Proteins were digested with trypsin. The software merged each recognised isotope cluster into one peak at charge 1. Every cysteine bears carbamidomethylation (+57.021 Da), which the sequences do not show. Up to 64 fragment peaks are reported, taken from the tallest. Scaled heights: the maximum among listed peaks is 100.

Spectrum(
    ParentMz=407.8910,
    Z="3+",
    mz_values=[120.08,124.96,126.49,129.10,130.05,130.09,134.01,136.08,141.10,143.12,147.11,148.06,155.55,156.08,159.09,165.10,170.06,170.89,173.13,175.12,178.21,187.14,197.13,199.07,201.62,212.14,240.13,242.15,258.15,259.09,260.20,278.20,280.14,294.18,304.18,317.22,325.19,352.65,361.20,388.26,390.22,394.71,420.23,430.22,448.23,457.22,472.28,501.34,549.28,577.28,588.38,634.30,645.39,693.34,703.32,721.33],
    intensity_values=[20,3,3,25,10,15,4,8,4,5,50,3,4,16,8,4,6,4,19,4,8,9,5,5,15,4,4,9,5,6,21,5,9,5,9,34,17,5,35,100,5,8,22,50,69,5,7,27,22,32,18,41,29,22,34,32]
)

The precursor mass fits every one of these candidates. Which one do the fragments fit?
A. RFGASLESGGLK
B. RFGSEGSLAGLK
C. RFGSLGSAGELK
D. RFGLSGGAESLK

B.

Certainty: 99%
Fragment ions:
- 388.26: y4+
- 448.23: b4+
- 147.11: y1+
- 430.22: b4-H2O+
- 634.30: b6+
- 361.20: b3+
- 703.32: b7-H2O+
- 317.22: y3+
- 721.33: b7+
- 577.28: b5+
- 645.39: y7+
- 501.34: y5+
- 129.10: y1-H2O+
- 549.28: a5+
- 420.23: a4+
- 693.34: a7+
- 260.20: y2+
- 120.08: immonium F
- 588.38: y6+
- 130.09: y1-NH3+
- 304.18: b2+
- 242.15: int(LAG)
- 280.14: b5-H2O++
- 352.65: b7-NH3++
- 258.15: int(GSL)
- 240.13: int(GSL-H2O)